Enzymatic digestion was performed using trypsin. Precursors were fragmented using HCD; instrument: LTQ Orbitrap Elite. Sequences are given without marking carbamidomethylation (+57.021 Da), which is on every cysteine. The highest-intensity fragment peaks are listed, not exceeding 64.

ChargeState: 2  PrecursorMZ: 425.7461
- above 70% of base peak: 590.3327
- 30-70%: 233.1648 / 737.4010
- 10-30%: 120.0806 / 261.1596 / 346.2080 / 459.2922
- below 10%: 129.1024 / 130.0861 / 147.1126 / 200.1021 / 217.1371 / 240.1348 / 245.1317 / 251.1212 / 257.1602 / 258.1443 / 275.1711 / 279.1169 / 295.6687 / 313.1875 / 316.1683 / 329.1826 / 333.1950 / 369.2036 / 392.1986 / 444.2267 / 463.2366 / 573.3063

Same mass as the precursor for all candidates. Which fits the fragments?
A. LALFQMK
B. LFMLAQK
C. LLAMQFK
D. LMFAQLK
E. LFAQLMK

LFMLAQK, listed as B.

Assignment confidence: 0.99
Ions assigned:
y1	147.1126
y2	275.1711
y3	346.2080
y4	459.2922
y5	590.3327
y5++	295.6687
y6	737.4010
y6++	369.2036
b2	261.1596
b3	392.1986
y1-H2O	129.1024
y1-NH3	130.0861
y2-H2O	257.1602
y2-NH3	258.1443
y3-NH3	329.1826
y5-NH3	573.3063
a2	233.1648
AQ internal	200.1021
ML-CO internal	217.1371
ML internal	245.1317
FM-CO internal	251.1212
FM internal	279.1169
LAQ internal	313.1875
MLA internal	316.1683
MLAQ internal	444.2267
FMLA internal	463.2366
immonium F	120.0806